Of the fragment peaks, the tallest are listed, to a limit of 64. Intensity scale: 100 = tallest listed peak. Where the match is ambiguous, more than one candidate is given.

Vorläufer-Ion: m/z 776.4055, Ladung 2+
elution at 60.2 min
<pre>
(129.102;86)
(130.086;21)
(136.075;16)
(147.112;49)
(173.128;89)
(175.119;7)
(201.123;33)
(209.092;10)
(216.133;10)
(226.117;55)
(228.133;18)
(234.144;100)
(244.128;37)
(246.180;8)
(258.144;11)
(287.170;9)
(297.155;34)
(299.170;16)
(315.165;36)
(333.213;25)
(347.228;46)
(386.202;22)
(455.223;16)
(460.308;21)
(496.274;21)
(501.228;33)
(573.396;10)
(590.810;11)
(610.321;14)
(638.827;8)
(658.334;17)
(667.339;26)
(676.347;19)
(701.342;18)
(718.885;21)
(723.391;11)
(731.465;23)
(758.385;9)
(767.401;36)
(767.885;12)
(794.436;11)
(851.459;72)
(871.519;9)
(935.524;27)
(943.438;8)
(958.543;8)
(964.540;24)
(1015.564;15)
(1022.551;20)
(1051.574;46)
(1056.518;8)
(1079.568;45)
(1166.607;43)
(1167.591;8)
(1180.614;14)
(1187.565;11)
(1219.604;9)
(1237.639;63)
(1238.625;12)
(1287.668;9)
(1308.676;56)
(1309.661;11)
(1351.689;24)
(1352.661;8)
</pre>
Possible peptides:
  DKAADSIGANLYSVK (99%)
Mods: none
Chemical formula: C67H110N18O24
Calculated mass: 1550.7940 Da
Precursor error: +1.6 ppm
Intensity explained: 66%
Bonds covered: 13 of 14
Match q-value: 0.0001
Measured neutral mass: 1550.796 Da
Peak identities: 129.102: y1-H2O, 130.086: y1-NH3, 136.075: immonium Y, 147.112: y1, 173.128: internal-SI-CO, 201.123: internal-SI, 216.133: a2, 226.117: b2-H2O, 228.133: internal-NL, 244.128: b2, 246.180: y2, 258.144: internal-SIG, 287.170: a3, 297.155: b3-H2O, 299.170: internal-ANL, 315.165: b3, 333.213: y3, 386.202: b4, 496.274: y4, 501.228: b5, 610.321: y12-H2O++, 701.342: b7, 718.885: y14++, 767.401: precursor-H2O++, 767.885: precursor-NH3++, 794.436: y7, 851.459: y8, 943.438: b10, 964.540: y9, 1051.574: y10, 1056.518: b11, 1166.607: y11, 1219.604: b12, 1237.639: y12, 1308.676: y13

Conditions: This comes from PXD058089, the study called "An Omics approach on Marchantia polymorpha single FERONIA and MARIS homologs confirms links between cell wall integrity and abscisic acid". The sample analysed here came from Marchantia polymorpha. Sample details: run type: fraction series; material: thallus with rhizoids; pooled conditions: Tak-1, Tak-2, Mpfer-1, Mpmri-1; extract: strong cation exchange fractionation; fraction: SCX fraction 5. Enzyme: trypsin. How were the spectra acquired? On Q Exactive Plus, using HCD.